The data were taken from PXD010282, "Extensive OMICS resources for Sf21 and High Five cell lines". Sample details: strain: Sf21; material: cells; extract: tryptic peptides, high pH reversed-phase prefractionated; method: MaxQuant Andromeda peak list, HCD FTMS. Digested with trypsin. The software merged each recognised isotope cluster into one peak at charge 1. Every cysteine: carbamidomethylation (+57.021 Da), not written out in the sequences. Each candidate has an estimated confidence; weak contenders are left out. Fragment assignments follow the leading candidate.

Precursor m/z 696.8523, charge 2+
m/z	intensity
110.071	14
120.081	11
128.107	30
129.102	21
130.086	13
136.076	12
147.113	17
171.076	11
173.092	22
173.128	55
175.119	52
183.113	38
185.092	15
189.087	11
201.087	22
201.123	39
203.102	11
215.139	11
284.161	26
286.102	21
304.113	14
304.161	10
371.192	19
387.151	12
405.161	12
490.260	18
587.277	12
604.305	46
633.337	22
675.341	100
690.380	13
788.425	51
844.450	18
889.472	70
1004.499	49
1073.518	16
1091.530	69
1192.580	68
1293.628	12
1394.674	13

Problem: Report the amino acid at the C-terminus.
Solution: R (arginine).

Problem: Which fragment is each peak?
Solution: 175.119 is y1 +R, 304.161 is y2 +E, 490.260 is y4 +SV, 604.305 is y5 +N, 675.341 is y6 +A, 788.425 is y7 +L, 889.472 is y8 +T, 1004.499 is y9 +D, 1091.530 is y10 +S, 1192.580 is y11 +T, 1293.628 is y12 +T, 201.123 is b2 +VT, 1073.518 is y10-H2O, 183.113 is b2-H2O, 284.161 is b3-H2O, 371.192 is b4-H2O, 173.128 is a2, 171.076 is int TS-H2O, 185.092 is int TT-H2O, 189.087 is int TS, 203.102 is int TT, 215.139 is int TL, 286.102 is int TSD-H2O, 304.113 is int TSD, 405.161 is int TTSD

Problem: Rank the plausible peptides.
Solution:
- VTTSDTLANSVER - 99%

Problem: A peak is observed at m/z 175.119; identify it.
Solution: m/z 175.119: y1, the last residue (R), charge 1+.

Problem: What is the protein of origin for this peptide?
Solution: protein-serine/threonine phosphatase (LOC118266738, A0A9R0EIH8, Spodoptera frugiperda), residues 669 to 681; number of other genes with the same peptide: 2.

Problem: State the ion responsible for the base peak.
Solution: That's y6 at m/z 675.341, in other words the last 6 residues (ANSVER), charge 1+.

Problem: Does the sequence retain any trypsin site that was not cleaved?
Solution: Zero.